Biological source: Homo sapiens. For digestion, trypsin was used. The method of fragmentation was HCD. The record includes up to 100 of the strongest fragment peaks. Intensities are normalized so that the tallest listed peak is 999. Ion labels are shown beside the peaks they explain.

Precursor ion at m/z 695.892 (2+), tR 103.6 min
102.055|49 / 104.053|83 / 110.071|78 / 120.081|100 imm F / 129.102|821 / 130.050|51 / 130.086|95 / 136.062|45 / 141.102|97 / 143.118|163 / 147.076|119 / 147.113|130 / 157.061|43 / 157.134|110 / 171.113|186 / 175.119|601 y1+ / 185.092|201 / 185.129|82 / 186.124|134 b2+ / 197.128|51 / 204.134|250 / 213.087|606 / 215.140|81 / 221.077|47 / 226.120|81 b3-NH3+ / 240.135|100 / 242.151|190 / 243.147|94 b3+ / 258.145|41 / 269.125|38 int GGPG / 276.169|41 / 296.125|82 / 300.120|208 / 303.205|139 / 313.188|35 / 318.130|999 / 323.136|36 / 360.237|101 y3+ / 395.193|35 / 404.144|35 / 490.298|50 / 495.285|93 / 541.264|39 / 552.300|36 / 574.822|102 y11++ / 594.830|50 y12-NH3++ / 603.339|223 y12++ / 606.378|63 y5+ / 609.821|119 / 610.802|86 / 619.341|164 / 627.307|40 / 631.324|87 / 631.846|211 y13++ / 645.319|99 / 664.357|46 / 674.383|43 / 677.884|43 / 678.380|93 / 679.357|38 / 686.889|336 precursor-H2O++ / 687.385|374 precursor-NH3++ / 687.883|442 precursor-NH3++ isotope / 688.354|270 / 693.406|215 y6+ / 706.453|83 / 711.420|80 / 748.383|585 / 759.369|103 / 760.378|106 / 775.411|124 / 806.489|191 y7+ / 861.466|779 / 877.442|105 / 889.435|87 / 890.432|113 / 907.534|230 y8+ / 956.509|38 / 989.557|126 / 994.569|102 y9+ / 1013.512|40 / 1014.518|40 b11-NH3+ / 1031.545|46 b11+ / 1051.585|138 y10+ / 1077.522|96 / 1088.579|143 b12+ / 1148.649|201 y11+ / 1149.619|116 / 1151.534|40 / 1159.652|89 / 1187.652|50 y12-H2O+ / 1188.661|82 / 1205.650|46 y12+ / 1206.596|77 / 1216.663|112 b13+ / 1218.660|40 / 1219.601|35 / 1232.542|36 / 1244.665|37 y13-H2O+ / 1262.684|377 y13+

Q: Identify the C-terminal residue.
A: Arginine (R)

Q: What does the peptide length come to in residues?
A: A total of 14 residues.

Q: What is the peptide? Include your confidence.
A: KGGPGSTLSFVGKR (0.99)